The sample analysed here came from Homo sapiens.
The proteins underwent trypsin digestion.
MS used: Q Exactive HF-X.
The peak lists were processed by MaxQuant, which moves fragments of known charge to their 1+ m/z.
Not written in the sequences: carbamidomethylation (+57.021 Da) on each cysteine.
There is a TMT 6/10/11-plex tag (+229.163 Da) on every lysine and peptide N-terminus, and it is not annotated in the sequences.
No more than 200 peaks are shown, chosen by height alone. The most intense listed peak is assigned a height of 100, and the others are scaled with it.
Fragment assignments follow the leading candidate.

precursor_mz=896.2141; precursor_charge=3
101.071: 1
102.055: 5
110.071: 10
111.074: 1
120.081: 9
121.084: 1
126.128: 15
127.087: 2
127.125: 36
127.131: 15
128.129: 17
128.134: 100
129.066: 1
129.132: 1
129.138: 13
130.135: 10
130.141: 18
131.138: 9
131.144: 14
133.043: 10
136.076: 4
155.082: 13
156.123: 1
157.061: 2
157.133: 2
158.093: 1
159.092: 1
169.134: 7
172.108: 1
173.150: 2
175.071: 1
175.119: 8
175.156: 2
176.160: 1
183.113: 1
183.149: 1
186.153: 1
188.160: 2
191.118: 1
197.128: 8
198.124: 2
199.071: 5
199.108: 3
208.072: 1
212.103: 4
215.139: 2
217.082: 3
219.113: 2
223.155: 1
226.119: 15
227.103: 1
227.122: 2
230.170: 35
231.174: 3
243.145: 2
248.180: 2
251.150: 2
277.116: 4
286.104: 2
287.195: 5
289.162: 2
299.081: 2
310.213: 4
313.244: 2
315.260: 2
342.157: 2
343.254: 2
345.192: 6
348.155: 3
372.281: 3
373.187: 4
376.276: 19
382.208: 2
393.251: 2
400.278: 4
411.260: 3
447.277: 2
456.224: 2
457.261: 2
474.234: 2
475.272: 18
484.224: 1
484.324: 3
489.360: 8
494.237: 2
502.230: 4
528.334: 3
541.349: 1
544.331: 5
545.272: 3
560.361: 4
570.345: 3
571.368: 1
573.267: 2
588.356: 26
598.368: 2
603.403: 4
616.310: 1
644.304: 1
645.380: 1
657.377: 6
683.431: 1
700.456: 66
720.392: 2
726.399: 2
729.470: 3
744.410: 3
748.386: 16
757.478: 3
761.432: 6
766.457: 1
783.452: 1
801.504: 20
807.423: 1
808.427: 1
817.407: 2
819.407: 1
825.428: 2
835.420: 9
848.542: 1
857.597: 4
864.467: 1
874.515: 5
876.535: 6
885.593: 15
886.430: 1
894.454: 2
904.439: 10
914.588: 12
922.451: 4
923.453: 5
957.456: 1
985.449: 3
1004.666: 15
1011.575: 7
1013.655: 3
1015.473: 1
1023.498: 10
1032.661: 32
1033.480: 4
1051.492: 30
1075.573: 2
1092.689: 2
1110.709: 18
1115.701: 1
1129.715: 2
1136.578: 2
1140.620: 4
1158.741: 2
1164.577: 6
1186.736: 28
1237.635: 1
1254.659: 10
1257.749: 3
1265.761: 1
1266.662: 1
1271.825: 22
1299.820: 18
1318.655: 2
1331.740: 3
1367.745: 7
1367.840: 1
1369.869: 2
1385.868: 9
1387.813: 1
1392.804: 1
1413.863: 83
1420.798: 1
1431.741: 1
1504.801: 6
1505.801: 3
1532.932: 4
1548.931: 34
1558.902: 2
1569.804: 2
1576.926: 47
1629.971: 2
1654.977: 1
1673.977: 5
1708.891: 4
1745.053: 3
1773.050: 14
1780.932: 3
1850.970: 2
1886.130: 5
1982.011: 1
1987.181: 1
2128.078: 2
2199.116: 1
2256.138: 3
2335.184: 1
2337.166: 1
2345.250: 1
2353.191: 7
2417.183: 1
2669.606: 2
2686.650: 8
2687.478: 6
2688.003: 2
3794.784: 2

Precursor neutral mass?
2685.620 Da [(m/z − 1.00728) × 3].

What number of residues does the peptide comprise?
Peptide length = 18 residues.

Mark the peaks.
376.276 is y1 +K; 489.360 is y2 +L; 603.403 is y3 +N; 700.456 is y4 +P; 801.504 is y5 +T; 914.588 is y6 +L; 1013.655 is y7 +V; 1110.709 is y8 +P; 1387.813 is y10 +NY; 1654.977 is y13 +PGI; 287.195 is b1 +G; 400.278 is b2 +I; 528.334 is b3 +Q; 885.593 is b4 +K; 1032.661 is b5 +F; 1129.715 is b6 +P; 1186.736 is b7 +G; 1299.820 is b8 +I; 1413.863 is b9 +N; 1576.926 is b10 +Y; 1673.977 is b11 +P; 1773.050 is b12 +V; 1886.130 is b13 +L; 1987.181 is b14 +T; 683.431 is y4-NH3; 1092.689 is y8-H2O; 1558.902 is b10-H2O; 372.281 is a2; 857.597 is a4; 1004.666 is a5; 1158.741 is a7; 1271.825 is a8; 1385.868 is a9; 1548.931 is a10; 1745.053 is a12; 127.087 is internal PG-CO; 155.082 is internal PG; 169.134 is internal PV-CO; 197.128 is internal PV; 199.108 is internal TP; 212.103 is internal PN; 215.139 is internal LT; 310.213 is internal PVL; 382.208 is internal PGIN; 411.260 is internal PVLT; 474.234 is internal NYPV; 545.272 is internal PGINY; 101.071 is imm. Q; 120.081 is imm. F; 136.076 is imm. Y; 230.170 is cleaved tag; 126.128 is reporter; 127.125 is reporter; 127.131 is reporter; 128.129 is reporter; 128.134 is reporter; 129.132 is reporter; 129.138 is reporter; 130.135 is reporter; 130.141 is reporter; 131.138 is reporter; 131.144 is reporter; 121.084 is imm. F 13C; 231.174 is cleaved tag 13C

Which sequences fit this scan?
* GIQKFPGINYPVLTPNLK, high